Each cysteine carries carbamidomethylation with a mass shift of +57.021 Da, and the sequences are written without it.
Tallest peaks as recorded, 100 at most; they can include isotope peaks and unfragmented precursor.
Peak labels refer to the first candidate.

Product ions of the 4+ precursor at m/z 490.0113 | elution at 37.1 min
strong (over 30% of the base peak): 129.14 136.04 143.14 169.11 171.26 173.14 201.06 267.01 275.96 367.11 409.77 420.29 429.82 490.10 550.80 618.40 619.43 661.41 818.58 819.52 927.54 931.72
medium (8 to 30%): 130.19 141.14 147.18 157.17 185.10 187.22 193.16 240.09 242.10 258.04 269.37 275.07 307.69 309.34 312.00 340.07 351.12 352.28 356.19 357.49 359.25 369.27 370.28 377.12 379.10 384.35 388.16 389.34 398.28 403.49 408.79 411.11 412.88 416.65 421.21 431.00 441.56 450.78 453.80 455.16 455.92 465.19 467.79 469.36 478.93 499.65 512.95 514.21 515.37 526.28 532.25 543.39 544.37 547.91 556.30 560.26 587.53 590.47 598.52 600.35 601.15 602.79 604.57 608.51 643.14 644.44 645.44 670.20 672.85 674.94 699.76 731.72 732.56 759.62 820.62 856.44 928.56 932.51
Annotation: 147.18 y1, 618.40 y5, 731.72 y6, 818.58 y7, 931.72 y8, 550.80 y10^2+, 171.26 b2, 543.39 b5, 429.82 b9^2+, 129.14 y1-18, 143.14 a2, 600.35 b6 or y5-18, 619.43 y5 M+1
Rank 1: VAEKDGGNSPAISLDDIKK [near certain, 99%]
Formula: C83H141N23O31 | Monoisotopic mass: 1956.0164 Da | Explained intensity: 24% | Bonds covered: 8 of 18 | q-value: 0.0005 | Measured neutral mass: 1956.016 Da | Residues the ladder does not order: V1-A2, E3-D5, G6-S9, P10-A11, D15-K18

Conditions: The sample under study is from Methylorubrum extorquens PA1. Sample conditions: strain: PA1; material: bacterial cells. Digest: trypsin. Fragment spectra were generated by HCD and measured on Orbitrap Fusion. Fragments were measured at unit resolution, so match them within 0.5 m/z.